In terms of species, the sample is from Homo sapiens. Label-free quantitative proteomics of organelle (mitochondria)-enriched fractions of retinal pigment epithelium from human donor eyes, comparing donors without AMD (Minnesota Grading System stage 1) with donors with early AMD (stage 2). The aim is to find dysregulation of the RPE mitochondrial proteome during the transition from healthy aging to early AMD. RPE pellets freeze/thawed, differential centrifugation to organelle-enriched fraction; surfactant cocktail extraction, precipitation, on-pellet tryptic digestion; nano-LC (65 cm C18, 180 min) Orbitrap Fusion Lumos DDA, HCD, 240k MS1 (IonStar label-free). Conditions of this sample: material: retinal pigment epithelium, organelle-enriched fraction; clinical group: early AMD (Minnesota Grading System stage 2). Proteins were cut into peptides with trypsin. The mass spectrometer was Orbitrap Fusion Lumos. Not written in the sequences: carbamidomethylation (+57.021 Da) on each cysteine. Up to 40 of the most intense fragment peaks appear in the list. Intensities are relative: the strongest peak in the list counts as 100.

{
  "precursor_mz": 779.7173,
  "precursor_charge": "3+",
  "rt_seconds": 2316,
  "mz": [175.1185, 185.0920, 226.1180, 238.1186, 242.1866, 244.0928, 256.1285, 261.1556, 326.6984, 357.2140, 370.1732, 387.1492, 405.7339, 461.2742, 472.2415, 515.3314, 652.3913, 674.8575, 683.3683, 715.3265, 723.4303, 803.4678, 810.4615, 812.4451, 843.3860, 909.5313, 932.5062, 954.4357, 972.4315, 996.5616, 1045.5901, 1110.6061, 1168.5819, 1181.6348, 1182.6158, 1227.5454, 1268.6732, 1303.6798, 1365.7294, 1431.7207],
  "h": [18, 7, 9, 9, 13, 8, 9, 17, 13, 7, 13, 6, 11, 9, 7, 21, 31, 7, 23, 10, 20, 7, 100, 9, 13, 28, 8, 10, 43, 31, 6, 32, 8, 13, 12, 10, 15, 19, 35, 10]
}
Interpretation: LKDDQDGAEPSANSVSAHNLLR
Confidence: 0.99
Chemical formula: C96H157N31O37; Precursor mass error: -2.4 ppm; Bonds covered: 16 of 21; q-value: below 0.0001; From protein: Spermatogenesis-associated protein 20 (SPATA20, Q8TB22); Protein positions: 634-655; Species: Homo sapiens; Observed mass: 2336.130 Da; Residues the ladder does not order: L1-K2, Q5-D6, G7-A8, N19-L21
Identified fragments:
* 175.12 = y1
* 185.09 = int PS
* 238.12 = int PSA-H2O
* 242.19 = b2
* 244.09 = int DQ
* 256.13 = int PSA
* 326.70 = y5++
* 357.21 = b3
* 370.17 = int PSAN
* 405.73 = y7++
* 472.24 = b4
* 515.33 = y4
* 652.39 = y5
* 674.86 = y13-NH3++
* 683.37 = y13++
* 715.33 = b6
* 723.43 = y6
* 810.46 = y7
* 843.39 = b8
* 909.53 = y8
* 972.43 = b9
* 996.56 = y9
* 1110.61 = y10
* 1181.63 = y11
* 1227.55 = b12
* 1268.67 = y12
* 1365.73 = y13